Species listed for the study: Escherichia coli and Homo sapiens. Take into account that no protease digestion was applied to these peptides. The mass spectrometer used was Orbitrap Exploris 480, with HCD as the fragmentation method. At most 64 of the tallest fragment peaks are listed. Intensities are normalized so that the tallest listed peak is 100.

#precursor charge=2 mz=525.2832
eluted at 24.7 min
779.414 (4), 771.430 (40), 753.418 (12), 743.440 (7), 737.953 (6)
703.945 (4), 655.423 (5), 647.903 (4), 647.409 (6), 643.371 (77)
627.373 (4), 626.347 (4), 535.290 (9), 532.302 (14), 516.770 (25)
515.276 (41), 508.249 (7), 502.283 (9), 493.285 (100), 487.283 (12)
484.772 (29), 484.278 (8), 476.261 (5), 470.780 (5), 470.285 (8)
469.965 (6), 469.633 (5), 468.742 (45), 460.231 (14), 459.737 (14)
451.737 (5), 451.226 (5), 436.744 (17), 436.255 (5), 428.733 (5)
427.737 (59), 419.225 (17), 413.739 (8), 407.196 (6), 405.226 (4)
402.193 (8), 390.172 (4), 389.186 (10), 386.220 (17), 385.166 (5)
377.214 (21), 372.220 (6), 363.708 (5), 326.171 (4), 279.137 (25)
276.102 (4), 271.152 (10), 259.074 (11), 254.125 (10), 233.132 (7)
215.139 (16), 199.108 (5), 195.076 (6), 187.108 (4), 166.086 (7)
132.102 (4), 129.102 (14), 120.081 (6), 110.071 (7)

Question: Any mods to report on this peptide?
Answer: Affirmative: oxidation on M7.

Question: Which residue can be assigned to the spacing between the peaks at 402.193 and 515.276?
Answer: gap=113.083; residue=leucine or isoleucine (L/I); residue mass=113.084

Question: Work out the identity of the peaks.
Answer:
y1	132.102
y2	279.137
y3	407.196
y4	535.290
y6	779.414
b2	271.152
b3	402.193
b4	515.276
b5	643.371
b6	771.430
b6^2	386.220
b7^2	459.737
y2-CH4SO	215.139
y3-H2O	389.186
y3-NH3	390.172
b2-NH3	254.125
b3-NH3	385.166
b5-NH3	626.347
b6-H2O	753.418
b6-H2O^2	377.214
b7-NH3^2	451.226
a4	487.283
a6	743.440
precursor-CH4SO^2	493.285
precursor-NH3^2	516.770

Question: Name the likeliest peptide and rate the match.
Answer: NRMLKQM(+15.99)L (99%)

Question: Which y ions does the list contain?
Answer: y1, y2, y3, y4 and y6.

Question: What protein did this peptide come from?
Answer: Proteasome subunit beta type-7 (PSMB7, Q99436, Homo sapiens), residues 123 to 130.